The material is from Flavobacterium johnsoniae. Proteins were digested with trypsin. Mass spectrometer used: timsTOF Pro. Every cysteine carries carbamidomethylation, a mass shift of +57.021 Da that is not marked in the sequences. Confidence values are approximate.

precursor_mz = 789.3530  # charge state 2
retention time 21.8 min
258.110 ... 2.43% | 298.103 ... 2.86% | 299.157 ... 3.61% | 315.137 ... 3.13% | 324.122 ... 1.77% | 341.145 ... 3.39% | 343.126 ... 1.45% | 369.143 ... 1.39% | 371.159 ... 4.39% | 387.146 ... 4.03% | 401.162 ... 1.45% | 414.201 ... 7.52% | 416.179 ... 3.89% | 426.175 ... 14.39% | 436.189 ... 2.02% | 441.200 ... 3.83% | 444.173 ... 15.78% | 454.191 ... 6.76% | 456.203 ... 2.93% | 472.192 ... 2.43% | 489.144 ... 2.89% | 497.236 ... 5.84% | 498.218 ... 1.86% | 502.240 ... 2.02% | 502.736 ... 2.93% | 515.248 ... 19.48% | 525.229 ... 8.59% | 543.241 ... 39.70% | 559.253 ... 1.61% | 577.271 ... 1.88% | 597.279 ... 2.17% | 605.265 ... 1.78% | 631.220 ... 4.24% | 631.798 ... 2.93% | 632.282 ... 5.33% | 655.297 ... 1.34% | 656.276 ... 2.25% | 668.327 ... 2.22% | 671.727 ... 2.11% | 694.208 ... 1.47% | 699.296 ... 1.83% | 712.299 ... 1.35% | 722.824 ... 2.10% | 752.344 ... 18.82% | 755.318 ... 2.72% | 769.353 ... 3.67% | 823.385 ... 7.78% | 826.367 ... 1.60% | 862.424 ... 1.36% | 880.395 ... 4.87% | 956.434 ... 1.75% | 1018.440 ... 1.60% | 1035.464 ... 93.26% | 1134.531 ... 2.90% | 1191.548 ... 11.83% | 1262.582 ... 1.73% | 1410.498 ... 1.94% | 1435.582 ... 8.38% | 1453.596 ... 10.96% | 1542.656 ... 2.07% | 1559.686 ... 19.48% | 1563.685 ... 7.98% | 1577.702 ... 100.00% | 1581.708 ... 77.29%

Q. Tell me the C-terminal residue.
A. Histidine, H.

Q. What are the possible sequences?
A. EDAAGVPDAPSHFQH
Reliability: high, 99%
Not ruled out: none

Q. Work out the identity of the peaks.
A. 1577.702 is parent | 1035.464 is y9 | 543.241 is b6 | 515.248 is a6 | 752.344 is y6 | 444.173 is b5 | 1191.548 is y11 | 525.229 is b6-H2O | 823.385 is y7 | 387.146 is b4 | 416.179 is a5 | 631.798 is y12 2+ | 1134.531 is y10 | 298.103 is b3-H2O | 755.318 is b8 | 258.110 is internal DAA | 597.279 is internal PSHFQ | 605.265 is internal PDAPSH | 1262.582 is y12 | 559.253 is y10-NH3 2+ | 826.367 is b9 | 1018.440 is y9-NH3 | 369.143 is b4-H2O | 655.297 is y5

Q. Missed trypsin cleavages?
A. None.

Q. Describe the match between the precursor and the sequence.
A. theoretical_mz=789.3526; error=+0.5 ppm.

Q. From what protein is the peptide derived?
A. Cell envelope biogenesis protein OmpA (BKM63_04650, A0A1J7CPQ2), residues 194 to 208.